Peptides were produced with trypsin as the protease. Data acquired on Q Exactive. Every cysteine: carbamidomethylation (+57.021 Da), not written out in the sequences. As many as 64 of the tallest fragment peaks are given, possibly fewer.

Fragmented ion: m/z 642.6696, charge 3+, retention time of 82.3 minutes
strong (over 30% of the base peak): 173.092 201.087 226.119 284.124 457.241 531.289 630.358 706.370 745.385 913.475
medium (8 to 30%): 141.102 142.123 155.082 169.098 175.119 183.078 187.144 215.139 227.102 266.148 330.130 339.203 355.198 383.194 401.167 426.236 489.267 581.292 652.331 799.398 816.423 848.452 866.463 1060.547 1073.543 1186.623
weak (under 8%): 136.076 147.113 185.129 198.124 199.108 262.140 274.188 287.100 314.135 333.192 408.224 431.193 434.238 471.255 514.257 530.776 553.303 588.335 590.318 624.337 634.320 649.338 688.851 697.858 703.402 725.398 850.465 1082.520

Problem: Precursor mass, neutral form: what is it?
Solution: Computed: 1924.987 Da. Method: (m/z − 1.00728) × 3.

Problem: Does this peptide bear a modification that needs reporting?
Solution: No modification to report.

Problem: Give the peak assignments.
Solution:
ion	m/z
y(1) +R	175.119
y(3) +SA	333.192
y(4) +T	434.238
y(5) +P	531.289
y(5)(2+)	266.148
y(6) +V	630.358
y(7) +D	745.385
y(8) +A	816.423
y(9) +P	913.475
y(9)(2+)	457.241
y(10) +F	1060.547
y(10)(2+)	530.776
b(2) +LT	215.139
b(9)	866.463
y(8)-NH3	799.398
b(9)-H2O	848.452
a(2)	187.144
int(PA-CO)	141.102
int(GP)	155.082
int(PA)	169.098
int(LA)	185.129
int(TP)	199.108
int(PE)	227.102
int(PAD)	284.124
int(PES)	314.135
int(GPLA)	339.203
int(SGPL)	355.198
int(PADV)	383.194
int(FPAD)	431.193
int(PESGPL)	581.292

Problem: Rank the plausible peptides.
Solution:
  LTPESGPLAFPADVPTSAR (confidence 99%)